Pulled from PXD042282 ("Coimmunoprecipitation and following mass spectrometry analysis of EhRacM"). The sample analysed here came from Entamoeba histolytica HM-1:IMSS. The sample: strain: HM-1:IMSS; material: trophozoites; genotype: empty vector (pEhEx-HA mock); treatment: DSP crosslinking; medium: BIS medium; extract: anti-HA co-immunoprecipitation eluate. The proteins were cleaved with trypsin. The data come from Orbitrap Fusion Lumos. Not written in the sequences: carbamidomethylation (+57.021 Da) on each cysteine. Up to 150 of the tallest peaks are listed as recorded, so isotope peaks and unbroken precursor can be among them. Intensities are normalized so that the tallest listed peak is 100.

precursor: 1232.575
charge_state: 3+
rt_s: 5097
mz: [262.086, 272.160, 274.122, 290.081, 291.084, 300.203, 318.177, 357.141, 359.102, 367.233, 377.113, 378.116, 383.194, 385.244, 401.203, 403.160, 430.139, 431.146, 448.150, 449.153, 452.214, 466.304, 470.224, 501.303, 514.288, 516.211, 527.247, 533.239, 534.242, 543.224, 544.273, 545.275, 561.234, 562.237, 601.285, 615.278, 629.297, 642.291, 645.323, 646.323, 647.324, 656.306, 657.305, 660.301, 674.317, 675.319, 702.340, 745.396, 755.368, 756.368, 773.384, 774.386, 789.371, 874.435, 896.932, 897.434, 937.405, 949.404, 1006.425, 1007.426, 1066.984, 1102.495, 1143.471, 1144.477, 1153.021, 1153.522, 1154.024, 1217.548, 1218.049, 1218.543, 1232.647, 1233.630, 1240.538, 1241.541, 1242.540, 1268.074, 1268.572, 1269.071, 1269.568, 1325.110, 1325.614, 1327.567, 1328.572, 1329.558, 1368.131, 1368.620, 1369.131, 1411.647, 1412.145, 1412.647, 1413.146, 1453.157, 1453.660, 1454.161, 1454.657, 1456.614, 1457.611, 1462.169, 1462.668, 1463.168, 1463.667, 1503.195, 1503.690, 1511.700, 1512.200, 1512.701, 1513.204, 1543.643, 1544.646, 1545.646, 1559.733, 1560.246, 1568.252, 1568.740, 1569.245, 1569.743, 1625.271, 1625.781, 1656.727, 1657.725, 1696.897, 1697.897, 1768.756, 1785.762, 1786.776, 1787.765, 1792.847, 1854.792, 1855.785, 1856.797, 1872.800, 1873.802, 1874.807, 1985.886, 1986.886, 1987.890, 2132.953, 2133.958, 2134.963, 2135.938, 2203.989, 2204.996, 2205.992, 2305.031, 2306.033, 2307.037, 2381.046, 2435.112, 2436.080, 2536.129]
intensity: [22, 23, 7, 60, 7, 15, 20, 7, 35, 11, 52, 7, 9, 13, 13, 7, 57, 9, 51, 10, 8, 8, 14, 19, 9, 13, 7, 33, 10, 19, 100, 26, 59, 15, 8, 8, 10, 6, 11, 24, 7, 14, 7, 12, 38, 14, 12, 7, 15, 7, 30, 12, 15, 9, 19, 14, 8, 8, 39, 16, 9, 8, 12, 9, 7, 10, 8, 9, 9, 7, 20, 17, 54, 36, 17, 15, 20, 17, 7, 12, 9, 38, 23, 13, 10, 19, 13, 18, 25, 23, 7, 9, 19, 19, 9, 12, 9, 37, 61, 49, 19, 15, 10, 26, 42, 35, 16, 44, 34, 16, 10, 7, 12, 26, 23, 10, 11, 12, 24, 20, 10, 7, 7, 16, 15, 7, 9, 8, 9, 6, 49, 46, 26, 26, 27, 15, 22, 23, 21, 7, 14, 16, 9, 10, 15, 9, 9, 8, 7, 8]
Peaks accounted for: 544.273 [y5], 1462.668 [y28 2+ 13C], 290.081 [b2], 561.234 [b5], 430.139 [b4-H2O], 1240.538 [y12], 377.113 [b3], 448.150 [b4], 1872.800 [y18], 1463.168 [y28 2+ 13C2], 1873.802 [y18 13C], 1543.643 [y15], 1512.200 [y29 2+ 13C], 1006.425 [y10], 1327.567 [y13], 674.317 [b6], 1462.169 [y28 2+], 1241.541 [y12 13C], 359.102 [b3-H2O], 1512.701 [y29 2+ 13C2], 1544.646 [y15 13C], 533.239 [a5], 773.384 [b7], 1986.886 [y19 13C], 1874.807 [y18 13C2], 1985.886 [y19], 1511.700 [y29 2+], 545.275 [y5 13C], 1568.740 [y30 2+ 13C], 1412.145 [y27 2+ 13C], 646.323 [a6], 1656.727 [y16], 1569.245 [y30 2+ 13C2], 2133.958 [y20 13C], 272.160 [int SAL], 1412.647 [y27 2+ 13C2], 1328.572 [y13 13C], 262.086 [a2], 2132.953 [y20], 2134.963 [y20 13C2], 1268.572 [y24 2+ 13C], 1657.725 [y16 13C], 318.177 [y3], 1368.620 [y26 2+ 13C], 1463.667 [y28 2+ 13C3], 543.224 [b5-H2O], 1454.161 [y28-NH3 2+ 13C], 1453.660 [y28-NH3 2+], 1411.647 [y27 2+], 1269.071 [y24 2+ 13C2], 1242.540 [y12 13C2], 2204.996 [y21 13C], 1545.646 [y15 13C2], 1513.204 [y29 2+ 13C3], 1785.762 [y17], 1007.426 [y10 13C], 2306.033 [y22 13C], 1987.890 [y19 13C2], 562.237 [b5 13C], 1786.776 [y17 13C], 789.371 [y8], 755.368 [b7-H2O], 1268.074 [y24 2+], 1503.195 [y29-NH3 2+], 2203.989 [y21], 675.319 [b6 13C], 656.306 [b6-H2O], 1369.131 [y26 2+ 13C2], 385.244 [int SALL], 401.203 [int ESAL], 1568.252 [y30 2+], 702.340 [y7], 1456.614 [y14], 774.386 [b7 13C], 645.323 [y6], 449.153 [b4 13C], 2305.031 [y22], 1153.522 [y22 2+ 13C], 1503.690 [y29-NH3 2+ 13C], 1569.743 [y30 2+ 13C3], 1368.131 [y26 2+], 534.242 [a5 13C], 431.146 [b4-H2O 13C], 1217.548 [y23 2+], 1066.984 [y20 2+], 1855.785 [y18-H2O 13C], 1454.657 [y28-NH3 2+ 13C2], 1457.611 [y14 13C], 1218.049 [y23 2+ 13C], 2205.992 [y21 13C2], 2307.037 [y22 13C2], 874.435 [b8], 1453.157 [y28-H2O 2+], 1154.024 [y22 2+ 13C2], 949.404 [y9], 1854.792 [y18-H2O], 1102.495 [y21 2+], 1787.765 [y17 13C2], 657.305 [b6-H2O 13C], 527.247 [y5-NH3], 647.324 [a6 13C], 1413.146 [y27 2+ 13C3], 1153.021 [y22 2+], 1768.756 [y17-NH3], 756.368 [b7-H2O 13C], 1218.543 [y23 2+ 13C2], 291.084 [b2 13C], 378.116 [b3 13C], 1269.568 [y24 2+ 13C3], 745.396 [a7], 1856.797 [y18-H2O 13C2]
Likeliest peptide: CESALLVTSSLTETAFLSELSESPHGCSGTPENGK (prob. 0.99)
Modified residues: only the fixed ones; Formula: C154H247N41O60S2; Cleavages seen: 28 of 34; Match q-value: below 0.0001; Protein: Uncharacterized protein (EHI_178470, C4LUR3); Position in protein: 419-453; Species: Entamoeba histolytica; Precursor neutral mass: 3694.703 Da